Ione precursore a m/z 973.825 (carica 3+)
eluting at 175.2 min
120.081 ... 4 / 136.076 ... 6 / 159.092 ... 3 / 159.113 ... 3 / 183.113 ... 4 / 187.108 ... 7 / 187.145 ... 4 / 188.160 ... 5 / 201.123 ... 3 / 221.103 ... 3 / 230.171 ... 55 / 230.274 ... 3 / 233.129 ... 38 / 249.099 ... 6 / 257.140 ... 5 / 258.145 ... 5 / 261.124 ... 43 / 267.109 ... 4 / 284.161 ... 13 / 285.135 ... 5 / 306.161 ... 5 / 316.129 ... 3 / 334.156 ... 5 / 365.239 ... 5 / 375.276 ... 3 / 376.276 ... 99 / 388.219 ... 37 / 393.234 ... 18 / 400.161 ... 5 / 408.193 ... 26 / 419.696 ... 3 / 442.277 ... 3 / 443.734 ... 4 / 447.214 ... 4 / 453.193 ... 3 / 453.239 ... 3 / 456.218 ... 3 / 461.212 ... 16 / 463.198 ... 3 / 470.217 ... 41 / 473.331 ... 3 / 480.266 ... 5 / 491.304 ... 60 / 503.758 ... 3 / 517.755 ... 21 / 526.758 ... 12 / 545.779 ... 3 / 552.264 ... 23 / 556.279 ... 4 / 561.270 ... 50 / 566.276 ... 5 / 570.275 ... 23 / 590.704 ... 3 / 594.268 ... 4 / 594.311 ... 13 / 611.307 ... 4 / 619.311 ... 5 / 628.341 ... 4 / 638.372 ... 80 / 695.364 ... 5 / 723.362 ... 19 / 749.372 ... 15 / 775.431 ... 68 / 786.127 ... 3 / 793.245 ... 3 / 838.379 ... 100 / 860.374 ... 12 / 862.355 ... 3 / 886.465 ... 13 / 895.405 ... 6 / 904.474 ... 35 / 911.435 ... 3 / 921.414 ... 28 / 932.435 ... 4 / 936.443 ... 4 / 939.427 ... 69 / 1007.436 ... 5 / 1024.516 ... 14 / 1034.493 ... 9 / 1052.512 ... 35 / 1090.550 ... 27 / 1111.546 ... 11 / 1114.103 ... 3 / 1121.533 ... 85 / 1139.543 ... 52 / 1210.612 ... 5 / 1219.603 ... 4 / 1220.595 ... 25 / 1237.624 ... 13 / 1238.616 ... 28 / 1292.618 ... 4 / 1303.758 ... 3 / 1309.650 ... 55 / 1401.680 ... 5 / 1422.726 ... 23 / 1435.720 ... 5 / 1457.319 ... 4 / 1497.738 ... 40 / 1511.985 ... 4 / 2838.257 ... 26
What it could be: {"[+229.1629]-YSNEDTLSVALPYFWEHFDK[+229.1629]": 0.99}
Modifications: a TMT 6/10/11-plex tag on the N-terminus and a TMT 6/10/11-plex tag on K20; Elemental formula: C132[13C]8H197N27[15N]2O39; Cleavages seen: 17 of 19; Observed mass: 2918.453 Da
Annotated peaks: 838.379: b5+; 376.276: y1+; 1121.533: b8-H2O+; 638.372: y3+; 939.427: b6+; 775.431: y4+; 491.304: y2+; 230.171: whole tag; 1309.650: b10+; 1139.543: b8+; 261.124: internal PY; 1497.738: y9+; 233.129: internal PY-CO; 388.219: y4++; 904.474: y5+; 1052.512: b7+; 1238.616: b9+; 921.414: b6-H2O+; 1090.550: y6+; 408.193: internal PYF; 1422.726: b11+; 393.234: b1+; 749.372: y9++; 1024.516: a7+; 886.465: y5-H2O+; 594.311: b3+; 1237.624: y7+; 860.374: internal PYFWEH; 1111.546: a8+; 1034.493: b7-H2O+; 187.108: internal SV; 249.099: internal EH-H2O; 136.076: imm Y; 258.145: internal SVA; 334.156: internal FW; 1210.612: a9+; 480.266: b2+; 257.140: internal HF-CO; 400.161: internal HFD; 619.311: y7++; 365.239: a1+; 285.135: internal HF; 306.161: internal FW-CO; 594.268: internal PYFW; 120.081: imm F; 1292.618: b10-NH3+; 183.113: internal LS-H2O; 443.734: y5-H2O++; 267.109: internal EH; 1219.603: y7-H2O+; 463.198: internal FWE; 911.435: a6+; 545.779: y6++; 201.123: internal LS; 316.129: internal WE; 159.113: internal SV-CO; 159.092: imm W

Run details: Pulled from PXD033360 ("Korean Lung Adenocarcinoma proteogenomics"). The sample derives from Homo sapiens. Sample details: material: lung tissue; clinical group: never-smoker lung adenocarcinoma without EGFR or ALK alteration; extract: tryptic peptides, high-pH reversed-phase fraction, global proteome; fraction: 13. The enzyme used for digestion was trypsin. Instrument: Q Exactive; fragmentation: HCD.